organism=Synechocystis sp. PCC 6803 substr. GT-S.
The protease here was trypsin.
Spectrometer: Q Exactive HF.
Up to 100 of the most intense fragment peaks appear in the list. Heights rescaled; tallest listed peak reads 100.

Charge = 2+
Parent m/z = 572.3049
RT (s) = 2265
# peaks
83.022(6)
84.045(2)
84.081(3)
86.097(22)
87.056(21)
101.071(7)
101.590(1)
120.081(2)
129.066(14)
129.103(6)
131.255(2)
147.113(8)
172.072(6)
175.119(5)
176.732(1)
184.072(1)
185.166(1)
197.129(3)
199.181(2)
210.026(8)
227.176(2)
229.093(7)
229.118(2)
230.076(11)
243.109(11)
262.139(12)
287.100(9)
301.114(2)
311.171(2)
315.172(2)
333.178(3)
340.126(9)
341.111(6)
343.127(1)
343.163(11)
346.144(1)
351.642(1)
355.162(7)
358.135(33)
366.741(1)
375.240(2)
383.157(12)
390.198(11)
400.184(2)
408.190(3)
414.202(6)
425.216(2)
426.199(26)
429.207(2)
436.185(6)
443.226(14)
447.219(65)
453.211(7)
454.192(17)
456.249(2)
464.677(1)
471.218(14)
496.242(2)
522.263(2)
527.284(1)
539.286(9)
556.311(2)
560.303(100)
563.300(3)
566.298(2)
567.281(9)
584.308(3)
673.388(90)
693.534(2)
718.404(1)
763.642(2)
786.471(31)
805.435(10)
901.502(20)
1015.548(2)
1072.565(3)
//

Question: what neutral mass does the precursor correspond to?
(m/z − 1.00728) × 2 = 1142.595 Da.

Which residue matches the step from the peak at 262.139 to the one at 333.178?
The gap amounts to 71.039; the matching residue is alanine (A) at residue mass 71.037.

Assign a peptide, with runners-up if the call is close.
AGNDLIIGGADK [confident, 99%]

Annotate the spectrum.
84.081	Imm-K-NH3
86.097	Imm-L/I
87.056	Imm-N
101.071	a2
129.066	b2
129.103	y1-H2O
147.113	y1
172.072	internal-GN
199.181	internal-LI-CO
227.176	internal-LI
229.118	internal-DL
230.076	internal-ND
243.109	b3
262.139	y2
287.100	internal-GND
301.114	internal-GGAD
315.172	y3-H2O
333.178	y3
340.126	b4-H2O
341.111	b4-NH3
343.163	internal-NDL
358.135	b4
390.198	y4
400.184	internal-GNDL
429.207	y5-H2O
443.226	a5
447.219	y5
453.211	b5-H2O
454.192	b5-NH3
471.218	b5
556.311	a6
560.303	y6
563.300	prec-H2O^2
566.298	b6-H2O
567.281	b6-NH3
584.308	b6
673.388	y7
786.471	y8
901.502	y9
1015.548	y10
1072.565	y11

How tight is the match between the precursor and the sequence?
The m/z calculates to 572.3039, so the error is +1.8 ppm.